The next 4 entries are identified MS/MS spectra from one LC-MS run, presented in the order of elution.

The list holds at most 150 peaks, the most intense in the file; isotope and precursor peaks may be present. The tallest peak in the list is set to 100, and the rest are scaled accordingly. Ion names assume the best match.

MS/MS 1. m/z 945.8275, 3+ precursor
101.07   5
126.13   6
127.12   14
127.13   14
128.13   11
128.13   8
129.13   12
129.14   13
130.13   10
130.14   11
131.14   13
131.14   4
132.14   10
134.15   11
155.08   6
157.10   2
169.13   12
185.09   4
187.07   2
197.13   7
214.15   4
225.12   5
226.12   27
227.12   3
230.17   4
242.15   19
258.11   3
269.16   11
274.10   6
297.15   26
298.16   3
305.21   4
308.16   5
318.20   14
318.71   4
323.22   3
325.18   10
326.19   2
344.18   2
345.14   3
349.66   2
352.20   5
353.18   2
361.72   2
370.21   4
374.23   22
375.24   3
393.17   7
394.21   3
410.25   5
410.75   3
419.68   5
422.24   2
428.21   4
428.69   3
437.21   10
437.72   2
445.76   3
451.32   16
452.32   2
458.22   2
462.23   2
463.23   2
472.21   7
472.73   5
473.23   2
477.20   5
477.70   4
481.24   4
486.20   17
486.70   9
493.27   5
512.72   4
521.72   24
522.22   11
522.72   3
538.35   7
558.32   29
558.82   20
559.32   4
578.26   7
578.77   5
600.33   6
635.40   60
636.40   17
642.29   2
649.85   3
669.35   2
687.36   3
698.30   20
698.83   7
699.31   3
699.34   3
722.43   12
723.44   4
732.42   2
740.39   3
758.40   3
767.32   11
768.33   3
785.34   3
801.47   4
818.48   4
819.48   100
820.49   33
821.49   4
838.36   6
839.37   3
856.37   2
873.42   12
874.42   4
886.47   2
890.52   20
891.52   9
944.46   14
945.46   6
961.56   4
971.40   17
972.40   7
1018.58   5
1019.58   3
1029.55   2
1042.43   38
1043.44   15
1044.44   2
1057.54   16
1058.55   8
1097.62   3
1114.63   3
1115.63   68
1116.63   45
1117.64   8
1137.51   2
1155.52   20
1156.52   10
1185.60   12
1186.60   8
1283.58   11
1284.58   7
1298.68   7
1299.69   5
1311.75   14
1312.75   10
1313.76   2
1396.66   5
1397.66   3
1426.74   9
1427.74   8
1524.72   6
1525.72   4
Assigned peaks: 451.32 is y(1) +K[TMTpro], 538.35 is y(2) +S, 635.40 is y(3) +P, 318.20 is y(3)++, 722.43 is y(4) +S, 361.72 is y(4)++, 819.48 is y(5) +P, 410.25 is y(5)++, 890.52 is y(6) +A, 445.76 is y(6)++, 961.56 is y(7) +A, 1018.58 is y(8) +G, 1115.63 is y(9) +P, 558.32 is y(9)++, 1311.75 is y(11) +PV, 472.21 is b(1) +[TMTpro]-S[Phospho], 698.30 is b(3) +PE, 785.34 is b(4) +S, 856.37 is b(5) +A, 971.40 is b(6) +D, 1042.43 is b(7) +A, 1155.52 is b(8) +L, 1283.58 is b(9) +Q, 1396.66 is b(10) +L, 1524.72 is b(11) +Q, 801.47 is y(5)-H2O, 1097.62 is y(9)-H2O, 600.33 is b(3)-H3PO4, 687.36 is b(4)-H3PO4, 767.32 is b(4)-H2O, 758.40 is b(5)-H3PO4, 838.36 is b(5)-H2O, 873.42 is b(6)-H3PO4, 1057.54 is b(8)-H3PO4, 1137.51 is b(8)-H2O, 1185.60 is b(9)-H3PO4, 1298.68 is b(10)-H3PO4, 1426.74 is b(11)-H3PO4, 155.08 is int PG, 157.10 is int PS-CO, 169.13 is int PV-CO, 185.09 is int PS, 187.07 is int AD, 197.13 is int PV, 214.15 is int LQ-CO, 226.12 is int QP, 242.15 is int LQ, 258.11 is int ADA, 274.10 is int SAD, 297.15 is int PGAA, 325.18 is int QPV, 345.14 is int SADA, 353.18 is int APSP, 370.21 is int QLQ, 394.21 is int PGAAP, 422.24 is int QPVP, 428.21 is int DALQ, 481.24 is int PGAAPS, 493.27 is int PVPGAA, 101.07 is imm. Q, 305.21 is cleaved tag, 126.13 is reporter, 127.12 is reporter, 127.13 is reporter, 128.13 is reporter, 128.13 is reporter, 129.13 is reporter, 129.14 is reporter, 130.13 is reporter, 130.14 is reporter, 131.14 is reporter, 131.14 is reporter, 132.14 is reporter, 134.15 is reporter, 227.12 is int QP isotope, 298.16 is int PGAA isotope, 318.71 is y(3)++ isotope, 326.19 is int QPV isotope, 410.75 is y(5)++ isotope, 452.32 is y(1) isotope, 558.82 is y(9)++ isotope, 559.32 is y(9)++ 2nd isotope, 636.40 is y(3) isotope, 699.31 is b(3) isotope, 723.44 is y(4) isotope, 768.33 is b(4)-H2O isotope, 820.49 is y(5) isotope, 821.49 is y(5) 2nd isotope, 839.37 is b(5)-H2O isotope, 874.42 is b(6)-H3PO4 isotope, 891.52 is y(6) isotope, 972.40 is b(6) isotope, 1019.58 is y(8) isotope, 1043.44 is b(7) isotope, 1044.44 is b(7) 2nd isotope, 1058.55 is b(8)-H3PO4 isotope, 1116.63 is y(9) isotope, 1117.64 is y(9) 2nd isotope, 1156.52 is b(8) isotope, 1186.60 is b(9)-H3PO4 isotope, 1284.58 is b(9) isotope, 1299.69 is b(10)-H3PO4 isotope, 1312.75 is y(11) isotope, 1313.76 is y(11) 2nd isotope, 1397.66 is b(10) isotope, 1427.74 is b(11)-H3PO4 isotope, 1525.72 is b(11) isotope
ID: [TMTpro]-S[Phospho]PESADALQLQPVPGAAPSPSK[TMTpro]
Assignment confidence: 99%
Chemical formula: C109[13C]14H202N27[15N]4O42P
Intensity explained: 83%
Order taken from the database: P2-E3, P12-V13

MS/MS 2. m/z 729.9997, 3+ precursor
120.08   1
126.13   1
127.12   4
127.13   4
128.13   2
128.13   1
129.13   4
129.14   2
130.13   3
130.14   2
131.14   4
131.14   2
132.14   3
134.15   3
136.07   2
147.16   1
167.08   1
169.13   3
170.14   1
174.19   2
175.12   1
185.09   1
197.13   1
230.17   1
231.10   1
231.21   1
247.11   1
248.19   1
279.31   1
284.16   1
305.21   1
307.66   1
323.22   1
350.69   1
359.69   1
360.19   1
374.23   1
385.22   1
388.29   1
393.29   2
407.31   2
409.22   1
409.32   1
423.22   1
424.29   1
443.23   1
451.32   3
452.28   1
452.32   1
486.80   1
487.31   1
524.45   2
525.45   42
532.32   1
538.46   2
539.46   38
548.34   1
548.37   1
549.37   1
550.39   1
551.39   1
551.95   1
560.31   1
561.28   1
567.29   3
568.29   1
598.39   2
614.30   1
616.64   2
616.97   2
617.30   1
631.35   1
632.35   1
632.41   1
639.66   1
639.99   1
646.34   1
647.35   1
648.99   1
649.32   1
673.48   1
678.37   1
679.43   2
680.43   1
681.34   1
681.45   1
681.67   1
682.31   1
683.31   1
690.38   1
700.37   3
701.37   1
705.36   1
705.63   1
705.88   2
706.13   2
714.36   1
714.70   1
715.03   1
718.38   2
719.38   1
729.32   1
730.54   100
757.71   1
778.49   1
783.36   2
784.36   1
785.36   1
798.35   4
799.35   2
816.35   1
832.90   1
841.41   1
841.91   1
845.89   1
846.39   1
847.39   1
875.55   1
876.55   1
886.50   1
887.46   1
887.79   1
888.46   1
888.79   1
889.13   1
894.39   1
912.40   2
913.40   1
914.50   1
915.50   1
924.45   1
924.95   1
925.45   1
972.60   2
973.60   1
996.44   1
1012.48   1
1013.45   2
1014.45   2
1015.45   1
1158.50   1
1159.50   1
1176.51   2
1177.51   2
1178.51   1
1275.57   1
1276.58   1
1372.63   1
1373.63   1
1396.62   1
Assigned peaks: 175.12 is y(1) +R, 409.22 is y(3) +FS, 567.29 is y(5) +GT, 682.31 is y(6) +D, 783.36 is y(7) +T, 912.40 is y(8) +E, 1013.45 is y(9) +T, 1176.51 is y(10) +Y, 1275.57 is y(11) +V, 1372.63 is y(12) +P, 816.35 is b(4), 1012.48 is b(6) +PV, 1276.58 is b(8) +YT, 894.39 is y(8)-H2O, 1158.50 is y(10)-H2O, 560.31 is b(2)-H3PO4, 631.35 is b(3)-H3PO4, 718.38 is b(4)-H3PO4, 798.35 is b(4)-H2O, 914.50 is b(6)-H3PO4, 120.08 is imm. F, 136.07 is imm. Y, 305.21 is cleaved tag, 126.13 is reporter, 127.12 is reporter, 127.13 is reporter, 128.13 is reporter, 128.13 is reporter, 129.13 is reporter, 129.14 is reporter, 130.13 is reporter, 130.14 is reporter, 131.14 is reporter, 131.14 is reporter, 132.14 is reporter, 134.15 is reporter, 568.29 is y(5) isotope, 632.35 is b(3)-H3PO4 isotope, 683.31 is y(6) isotope, 719.38 is b(4)-H3PO4 isotope, 784.36 is y(7) isotope, 785.36 is y(7) 2nd isotope, 799.35 is b(4)-H2O isotope, 913.40 is y(8) isotope, 915.50 is b(6)-H3PO4 isotope, 1014.45 is y(9) isotope, 1015.45 is y(9) 2nd isotope, 1159.50 is y(10)-H2O isotope, 1177.51 is y(10) isotope, 1178.51 is y(10) 2nd isotope, 1373.63 is y(12) isotope
ID: [TMTpro]-S[Phospho]WASPVYTETDGTFSR
Assignment confidence: 90%
Chemical formula: C88[13C]7H140N21[15N]2O34P
Intensity explained: 24%
Order taken from the database: S1-S4, G12-T13, F14-S15

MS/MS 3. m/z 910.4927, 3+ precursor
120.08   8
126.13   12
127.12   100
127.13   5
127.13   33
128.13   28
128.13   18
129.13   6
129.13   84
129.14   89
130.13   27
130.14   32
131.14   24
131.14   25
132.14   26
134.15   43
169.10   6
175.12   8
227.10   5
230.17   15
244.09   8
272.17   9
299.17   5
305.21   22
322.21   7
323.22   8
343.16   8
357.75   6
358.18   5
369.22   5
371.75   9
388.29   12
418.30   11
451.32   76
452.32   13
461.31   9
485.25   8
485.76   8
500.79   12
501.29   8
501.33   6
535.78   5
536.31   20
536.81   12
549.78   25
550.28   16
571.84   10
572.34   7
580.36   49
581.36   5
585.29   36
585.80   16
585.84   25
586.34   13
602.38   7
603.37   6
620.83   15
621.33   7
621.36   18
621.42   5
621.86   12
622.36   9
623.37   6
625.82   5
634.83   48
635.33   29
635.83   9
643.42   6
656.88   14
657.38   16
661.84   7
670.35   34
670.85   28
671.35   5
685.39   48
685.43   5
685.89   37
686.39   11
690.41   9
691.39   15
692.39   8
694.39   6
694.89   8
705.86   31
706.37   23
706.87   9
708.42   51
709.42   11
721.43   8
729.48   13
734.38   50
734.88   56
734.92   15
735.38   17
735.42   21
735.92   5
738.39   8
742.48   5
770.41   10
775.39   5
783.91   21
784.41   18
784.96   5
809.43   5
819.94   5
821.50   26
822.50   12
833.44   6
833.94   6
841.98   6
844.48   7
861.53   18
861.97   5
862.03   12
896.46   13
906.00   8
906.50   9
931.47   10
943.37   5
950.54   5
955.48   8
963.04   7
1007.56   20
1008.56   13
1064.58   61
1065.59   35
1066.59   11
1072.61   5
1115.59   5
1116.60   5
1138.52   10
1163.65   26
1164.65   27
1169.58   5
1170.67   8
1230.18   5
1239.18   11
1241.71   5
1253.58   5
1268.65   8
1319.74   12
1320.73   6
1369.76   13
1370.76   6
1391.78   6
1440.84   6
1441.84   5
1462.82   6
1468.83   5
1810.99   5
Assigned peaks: 451.32 is y(1) +K[TMTpro], 580.36 is y(2) +E, 708.42 is y(3) +Q, 821.50 is y(4) +I, 950.54 is y(5) +E, 1007.56 is y(6) +G, 1064.58 is y(7) +G, 1163.65 is y(8) +V, 1319.74 is y(10) +GV, 461.31 is b(1) +[TMTpro]-R, 485.25 is b(5)++, 549.78 is b(6)++ +E, 1169.58 is b(7) +A, 585.29 is b(7)++, 1268.65 is b(8) +V, 634.83 is b(8)++, 670.35 is b(9)++ +A, 705.86 is b(10)++ +A, 734.38 is b(11)++ +G, 783.91 is b(12)++ +V, 833.44 is b(13)++ +V, 690.41 is y(3)-H2O, 691.39 is y(3)-NH3, 643.42 is b(3)-H3PO4, 322.21 is b(3)-H3PO4++, 742.48 is b(4)-H3PO4, 371.75 is b(4)-H3PO4++, 500.79 is b(6)-H3PO4++, 536.31 is b(7)-H3PO4++, 1170.67 is b(8)-H3PO4, 585.84 is b(8)-H3PO4++, 625.82 is b(8)-H2O++, 1241.71 is b(9)-H3PO4, 621.36 is b(9)-H3PO4++, 661.84 is b(9)-NH3++, 656.88 is b(10)-H3PO4++, 1369.76 is b(11)-H3PO4, 685.39 is b(11)-H3PO4++, 1468.83 is b(12)-H3PO4, 734.92 is b(12)-H3PO4++, 775.39 is b(12)-NH3++, 1810.99 is b(16)-H3PO4, 906.00 is b(16)-H3PO4++, 244.09 is int GGE, 299.17 is int VAAG, 343.16 is int VGGE, 305.21 is cleaved tag, 126.13 is reporter, 127.12 is reporter, 127.13 is reporter, 127.13 is reporter, 128.13 is reporter, 128.13 is reporter, 129.13 is reporter, 129.13 is reporter, 129.14 is reporter, 130.13 is reporter, 130.14 is reporter, 131.14 is reporter, 131.14 is reporter, 132.14 is reporter, 134.15 is reporter, 452.32 is y(1) isotope, 485.76 is b(5)++ isotope, 501.29 is b(6)-H3PO4++ isotope, 536.81 is b(7)-H3PO4++ isotope, 550.28 is b(6)++ isotope, 581.36 is y(2) isotope, 585.80 is b(7)++ isotope, 586.34 is b(8)-H3PO4++ isotope, 621.86 is b(9)-H3PO4++ isotope, 622.36 is b(9)-H3PO4++ 2nd isotope, 635.33 is b(8)++ isotope, 635.83 is b(8)++ 2nd isotope, 657.38 is b(10)-H3PO4++ isotope, 670.85 is b(9)++ isotope, 671.35 is b(9)++ 2nd isotope, 685.89 is b(11)-H3PO4++ isotope, 686.39 is b(11)-H3PO4++ 2nd isotope, 692.39 is y(3)-NH3 isotope, 706.37 is b(10)++ isotope, 706.87 is b(10)++ 2nd isotope, 709.42 is y(3) isotope, 734.88 is b(11)++ isotope, 735.38 is b(11)++ 2nd isotope, 735.42 is b(12)-H3PO4++ isotope, 735.92 is b(12)-H3PO4++ 2nd isotope, 784.41 is b(12)++ isotope, 822.50 is y(4) isotope, 833.94 is b(13)++ isotope, 906.50 is b(16)-H3PO4++ isotope, 1008.56 is y(6) isotope, 1065.59 is y(7) isotope, 1066.59 is y(7) 2nd isotope, 1164.65 is y(8) isotope, 1320.73 is y(10) isotope, 1370.76 is b(11)-H3PO4 isotope
ID: [TMTpro]-RLS[Phospho]VEEAVAAGVVGGEIQEK[TMTpro]
Assignment confidence: 98%
Chemical formula: C103[13C]14H200N27[15N]4O40P
Intensity explained: 83%
Order taken from the database: L2-E5

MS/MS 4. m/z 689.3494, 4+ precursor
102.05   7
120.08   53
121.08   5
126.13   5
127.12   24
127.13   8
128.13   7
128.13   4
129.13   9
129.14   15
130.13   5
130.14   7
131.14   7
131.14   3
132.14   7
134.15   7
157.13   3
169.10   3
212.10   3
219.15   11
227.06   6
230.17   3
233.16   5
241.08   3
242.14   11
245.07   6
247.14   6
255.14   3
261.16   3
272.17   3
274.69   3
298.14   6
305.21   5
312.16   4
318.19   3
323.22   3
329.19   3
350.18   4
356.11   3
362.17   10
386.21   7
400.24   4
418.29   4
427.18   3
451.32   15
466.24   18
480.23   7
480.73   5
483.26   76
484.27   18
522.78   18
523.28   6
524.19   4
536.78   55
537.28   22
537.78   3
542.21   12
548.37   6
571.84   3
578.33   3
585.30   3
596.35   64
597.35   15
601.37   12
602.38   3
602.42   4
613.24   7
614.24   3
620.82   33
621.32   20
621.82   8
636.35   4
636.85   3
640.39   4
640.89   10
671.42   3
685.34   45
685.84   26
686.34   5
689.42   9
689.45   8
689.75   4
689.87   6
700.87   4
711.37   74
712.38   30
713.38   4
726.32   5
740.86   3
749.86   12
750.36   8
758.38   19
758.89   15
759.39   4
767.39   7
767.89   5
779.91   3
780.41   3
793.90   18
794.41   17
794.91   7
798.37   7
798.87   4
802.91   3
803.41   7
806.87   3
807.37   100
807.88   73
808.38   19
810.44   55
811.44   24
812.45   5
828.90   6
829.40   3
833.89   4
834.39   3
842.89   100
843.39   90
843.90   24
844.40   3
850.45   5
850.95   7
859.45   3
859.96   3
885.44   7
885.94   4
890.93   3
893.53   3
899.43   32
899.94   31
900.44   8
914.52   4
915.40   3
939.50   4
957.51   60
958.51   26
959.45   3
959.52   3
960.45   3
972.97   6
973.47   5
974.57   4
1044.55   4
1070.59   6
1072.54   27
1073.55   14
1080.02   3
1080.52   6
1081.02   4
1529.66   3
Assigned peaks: 272.17 is y(2) +PR, 329.19 is y(3) +G, 386.21 is y(4) +G, 483.26 is y(5) +P, 242.14 is y(5)++, 596.35 is y(6) +L, 711.37 is y(7) +D, 810.44 is y(8) +V, 957.51 is y(9) +F, 1070.59 is y(10) +L, 350.18 is b(3)++ +[TMTpro]-ARS[Phospho], 959.45 is b(5) +PY, 480.23 is b(5)++, 1072.54 is b(6) +L, 536.78 is b(6)++, 585.30 is b(7)++ +P, 620.82 is b(8)++ +A, 685.34 is b(9)++ +E, 749.86 is b(10)++ +E, 807.37 is b(11)++ +D, 842.89 is b(12)++ +A, 899.43 is b(13)++ +L, 972.97 is b(14)++ +F, 1080.02 is b(16)++ +VD, 255.14 is y(2)-NH3, 312.16 is y(3)-NH3, 466.24 is y(5)-NH3, 939.50 is y(9)-H2O, 601.37 is b(3)-H3PO4, 974.57 is b(6)-H3PO4, 571.84 is b(8)-H3PO4++, 636.35 is b(9)-H3PO4++, 700.87 is b(10)-H3PO4++, 740.86 is b(10)-H2O++, 758.38 is b(11)-H3PO4++, 798.37 is b(11)-H2O++, 793.90 is b(12)-H3PO4++, 833.89 is b(12)-H2O++, 850.45 is b(13)-H3PO4++, 1044.55 is a(6), 169.10 is int PA, 212.10 is int PGG, 219.15 is int FV-CO, 227.06 is int ED-H2O, 233.16 is int LF-CO, 245.07 is int ED, 247.14 is int FV, 261.16 is int LF, 298.14 is int PAE, 362.17 is int FVD, 427.18 is int PAEE, 542.21 is int PAEED, 613.24 is int PAEEDA, 102.05 is imm. E, 120.08 is imm. F, 305.21 is cleaved tag, 126.13 is reporter, 127.12 is reporter, 127.13 is reporter, 128.13 is reporter, 128.13 is reporter, 129.13 is reporter, 129.14 is reporter, 130.13 is reporter, 130.14 is reporter, 131.14 is reporter, 131.14 is reporter, 132.14 is reporter, 134.15 is reporter, 121.08 is imm. F isotope, 480.73 is b(5)++ isotope, 484.27 is y(5) isotope, 537.28 is b(6)++ isotope, 537.78 is b(6)++ 2nd isotope, 597.35 is y(6) isotope, 602.38 is b(3)-H3PO4 isotope, 614.24 is int PAEEDA isotope, 621.32 is b(8)++ isotope, 621.82 is b(8)++ 2nd isotope, 636.85 is b(9)-H3PO4++ isotope, 685.84 is b(9)++ isotope, 686.34 is b(9)++ 2nd isotope, 712.38 is y(7) isotope, 713.38 is y(7) 2nd isotope, 750.36 is b(10)++ isotope, 758.89 is b(11)-H3PO4++ isotope, 759.39 is b(11)-H3PO4++ 2nd isotope, 794.41 is b(12)-H3PO4++ isotope, 794.91 is b(12)-H3PO4++ 2nd isotope, 798.87 is b(11)-H2O++ isotope, 807.88 is b(11)++ isotope, 808.38 is b(11)++ 2nd isotope, 811.44 is y(8) isotope, 812.45 is y(8) 2nd isotope, 834.39 is b(12)-H2O++ isotope, 843.39 is b(12)++ isotope, 843.90 is b(12)++ 2nd isotope, 844.40 is b(12)++ 3rd isotope, 850.95 is b(13)-H3PO4++ isotope, 899.94 is b(13)++ isotope, 900.44 is b(13)++ 2nd isotope, 958.51 is y(9) isotope, 959.52 is y(9) 2nd isotope, 960.45 is b(5) isotope, 973.47 is b(14)++ isotope, 1073.55 is b(6) isotope, 1080.52 is b(16)++ isotope, 1081.02 is b(16)++ 2nd isotope
ID: [TMTpro]-ARS[Phospho]PYLPAEEDALFVDLPGGPR
Assignment confidence: 99%
Chemical formula: C115[13C]7H190N29[15N]2O39P
Intensity explained: 89%
Order taken from the database: A1-S3, P4-Y5, P21-R22

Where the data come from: Conditions of this sample: fraction: 7. Proteolysis: trypsin. How were the ions fragmented? By HCD.